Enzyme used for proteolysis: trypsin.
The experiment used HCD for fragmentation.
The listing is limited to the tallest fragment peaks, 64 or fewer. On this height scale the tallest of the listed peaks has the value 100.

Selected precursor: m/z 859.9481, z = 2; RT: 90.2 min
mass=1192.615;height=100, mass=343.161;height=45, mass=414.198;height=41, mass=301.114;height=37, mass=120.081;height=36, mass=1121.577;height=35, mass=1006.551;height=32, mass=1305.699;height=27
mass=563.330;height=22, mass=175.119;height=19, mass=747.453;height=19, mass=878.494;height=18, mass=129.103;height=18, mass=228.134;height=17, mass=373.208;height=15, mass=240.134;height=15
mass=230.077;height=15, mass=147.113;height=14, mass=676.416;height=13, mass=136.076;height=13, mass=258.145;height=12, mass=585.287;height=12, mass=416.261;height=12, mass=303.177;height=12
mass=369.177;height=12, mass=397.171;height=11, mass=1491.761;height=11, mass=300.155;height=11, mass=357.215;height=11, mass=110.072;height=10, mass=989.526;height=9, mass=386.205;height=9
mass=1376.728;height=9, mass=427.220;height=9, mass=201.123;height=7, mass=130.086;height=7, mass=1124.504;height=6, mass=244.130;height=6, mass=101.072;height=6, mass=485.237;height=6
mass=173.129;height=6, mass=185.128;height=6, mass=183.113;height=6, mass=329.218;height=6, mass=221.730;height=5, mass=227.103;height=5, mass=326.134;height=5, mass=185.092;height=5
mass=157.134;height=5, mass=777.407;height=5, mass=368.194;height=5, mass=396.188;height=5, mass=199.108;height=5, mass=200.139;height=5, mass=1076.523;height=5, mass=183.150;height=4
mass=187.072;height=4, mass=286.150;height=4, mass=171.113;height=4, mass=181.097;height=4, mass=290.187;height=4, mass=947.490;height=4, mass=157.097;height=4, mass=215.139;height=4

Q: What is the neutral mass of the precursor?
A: Computed: 1717.882 Da. Method: (m/z − 1.00728) × 2.

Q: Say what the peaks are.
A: y1 175.119, y2 303.177, y3 416.261, y4 563.330, y5 676.416, y6 747.453, y7 878.494, y8 1006.551, y9 1121.577, y10 1192.615, y11 1305.699, y12 1376.728, y13 1491.761, b2 228.134, b3 343.161, b4 414.198, y2-NH3 286.150, y8-NH3 989.526, b3-NH3 326.134, b4-H2O 396.188, b4-NH3 397.171, a2 200.139, a4 386.205, int(AI-CO) 157.134, int(AI) 185.128, int(DA) 187.072, int(ND) 230.077, int(DAI) 300.155, int(NDA) 301.114, imm. Q 101.072, imm. F 120.081

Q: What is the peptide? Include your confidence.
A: INDAIADQMALFIQR
Probability: 99%

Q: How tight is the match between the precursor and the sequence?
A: The theoretical value, m/z 859.9483, yields a relative error of -0.3 ppm.

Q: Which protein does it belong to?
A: Bile salt export pump (ABCB11, O95342), residues 209 to 223.